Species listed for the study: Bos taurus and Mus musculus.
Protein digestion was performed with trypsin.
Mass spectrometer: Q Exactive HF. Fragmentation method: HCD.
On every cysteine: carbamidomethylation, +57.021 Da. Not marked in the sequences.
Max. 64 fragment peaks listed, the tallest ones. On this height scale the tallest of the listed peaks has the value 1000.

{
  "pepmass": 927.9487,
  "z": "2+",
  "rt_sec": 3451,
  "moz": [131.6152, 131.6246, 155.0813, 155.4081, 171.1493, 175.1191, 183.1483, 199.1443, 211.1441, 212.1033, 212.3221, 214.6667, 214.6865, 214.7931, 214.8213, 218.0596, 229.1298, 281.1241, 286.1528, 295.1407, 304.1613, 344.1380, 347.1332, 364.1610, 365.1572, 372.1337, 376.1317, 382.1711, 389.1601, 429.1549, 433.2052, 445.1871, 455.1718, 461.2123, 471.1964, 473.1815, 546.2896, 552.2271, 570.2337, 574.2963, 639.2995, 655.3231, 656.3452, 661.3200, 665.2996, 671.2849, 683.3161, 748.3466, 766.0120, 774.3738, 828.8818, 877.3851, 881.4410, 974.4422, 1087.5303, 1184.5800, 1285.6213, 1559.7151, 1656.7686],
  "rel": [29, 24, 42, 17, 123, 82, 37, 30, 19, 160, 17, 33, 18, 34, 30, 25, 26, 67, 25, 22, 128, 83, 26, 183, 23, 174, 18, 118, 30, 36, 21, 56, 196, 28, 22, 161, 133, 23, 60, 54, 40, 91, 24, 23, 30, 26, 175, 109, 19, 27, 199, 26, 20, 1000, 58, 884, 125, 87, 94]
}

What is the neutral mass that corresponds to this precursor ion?
Taking the proton mass 1.00728 off the m/z and then multiplying by 2 gives 1853.883 Da.

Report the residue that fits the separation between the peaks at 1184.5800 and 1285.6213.
That is a gap of 101.0413, so it matches threonine (T) (residue mass 101.0477).

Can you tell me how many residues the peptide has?
A total of 17 residues.

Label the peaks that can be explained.
175.1191 = y1, 304.1613 = y2, 433.2052 = y3, 546.2896 = y4, 661.3200 = y5, 748.3466 = y6, 877.3851 = y7, 974.4422 = y8, 1087.5303 = y9, 1184.5800 = y10, 1285.6213 = y11, 1559.7151 = y14, 1656.7686 = y15, 828.8818 = y15++, 199.1443 = b2, 286.1528 = y2-H2O, 171.1493 = a2, 155.0813 = int(PG), 183.1483 = int(PI-CO), 211.1441 = int(PI), 212.1033 = int(PGG), 218.0596 = int(GC), 372.1337 = int(PGGC), 376.1317 = int(GGCT), 473.1815 = int(PGGCT), 570.2337 = int(PGGCTP), 639.2995 = int(PIPESD), 671.2849 = int(PESDLE)

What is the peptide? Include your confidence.
VVPGGCTPIPESDLEER
Estimated probability: 99%